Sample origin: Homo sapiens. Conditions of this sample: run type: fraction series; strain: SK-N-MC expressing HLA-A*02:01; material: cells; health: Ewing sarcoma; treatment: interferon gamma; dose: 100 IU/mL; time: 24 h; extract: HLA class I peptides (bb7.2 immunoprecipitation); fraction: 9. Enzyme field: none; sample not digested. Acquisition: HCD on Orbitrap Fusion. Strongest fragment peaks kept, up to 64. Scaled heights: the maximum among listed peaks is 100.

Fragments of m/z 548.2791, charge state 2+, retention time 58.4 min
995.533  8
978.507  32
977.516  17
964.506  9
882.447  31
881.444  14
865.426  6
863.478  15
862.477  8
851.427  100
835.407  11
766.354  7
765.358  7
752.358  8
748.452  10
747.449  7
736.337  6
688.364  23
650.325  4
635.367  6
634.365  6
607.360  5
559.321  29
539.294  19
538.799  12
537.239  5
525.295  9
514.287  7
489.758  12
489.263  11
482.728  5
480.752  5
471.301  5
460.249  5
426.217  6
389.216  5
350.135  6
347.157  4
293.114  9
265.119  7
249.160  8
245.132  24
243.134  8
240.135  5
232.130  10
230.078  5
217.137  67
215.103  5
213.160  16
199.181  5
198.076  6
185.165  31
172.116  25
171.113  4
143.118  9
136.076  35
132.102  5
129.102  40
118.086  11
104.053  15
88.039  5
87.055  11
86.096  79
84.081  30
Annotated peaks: {"Imm-L/I": 86.096, "Imm-D": 88.039, "Imm-M": 104.053, "y1": 118.086, "Imm-Y": 136.076, "int GI-CO": 143.118, "int GI": 171.113, "y2-H2O": 215.103, "a2": 217.137, "b2": 245.132, "int YE-CO": 265.119, "int YE": 293.114, "int YEG": 350.135, "y3": 389.216, "y7²⁺": 426.217, "b4": 537.239, "y5": 559.321, "y6": 688.364, "y7": 851.427, "y8": 964.506}
Proposed peptide: MIYEGIRDV
Confidence in the match: 99%
Elemental formula: C48H78N12O15S
Error: +0.6 ppm
Intensity explained: 48%
Backbone bonds with an ion: 6 of 8
Protein match: Serine hydrolase BPHL (BPHL, Q86WA6)
Position in protein: 174-182
Neutral mass: 1094.544 Da
Residues the ladder does not order: G5-I6, R7-D8